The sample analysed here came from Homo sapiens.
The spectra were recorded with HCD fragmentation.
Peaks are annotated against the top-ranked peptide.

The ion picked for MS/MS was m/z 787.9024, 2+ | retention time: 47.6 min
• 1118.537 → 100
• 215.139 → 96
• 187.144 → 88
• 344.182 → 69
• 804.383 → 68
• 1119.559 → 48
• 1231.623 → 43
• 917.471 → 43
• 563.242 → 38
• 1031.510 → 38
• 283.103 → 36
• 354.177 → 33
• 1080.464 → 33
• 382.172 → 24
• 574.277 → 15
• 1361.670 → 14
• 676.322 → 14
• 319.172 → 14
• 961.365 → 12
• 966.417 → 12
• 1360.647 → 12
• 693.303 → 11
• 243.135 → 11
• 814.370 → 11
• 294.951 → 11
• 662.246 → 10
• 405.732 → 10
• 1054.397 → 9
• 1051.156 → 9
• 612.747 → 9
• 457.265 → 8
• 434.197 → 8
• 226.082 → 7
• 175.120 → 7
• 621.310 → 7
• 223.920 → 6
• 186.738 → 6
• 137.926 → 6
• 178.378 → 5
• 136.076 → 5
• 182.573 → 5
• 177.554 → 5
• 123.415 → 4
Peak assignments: y1+ at 175.120 | a2+ at 187.144 | b2+ at 215.139 | int LE at 243.135 | y3+ at 319.172 | b3+ at 344.182 | y4+ at 434.197 | b4+ at 457.265 | y5+ at 563.242 | y6+ at 676.322 | y7+ at 804.383 | y8+ at 917.471 | y9+ at 1031.510 | y10+ at 1118.537 | y11+ at 1231.623
Peptide call: TLEISNIQIEDSGR, confident, 99%
Mods: none | Precursor error: -2.9 ppm | Bond coverage: 11 of 13 | Organism: Homo sapiens | Precursor neutral mass: 1573.790 Da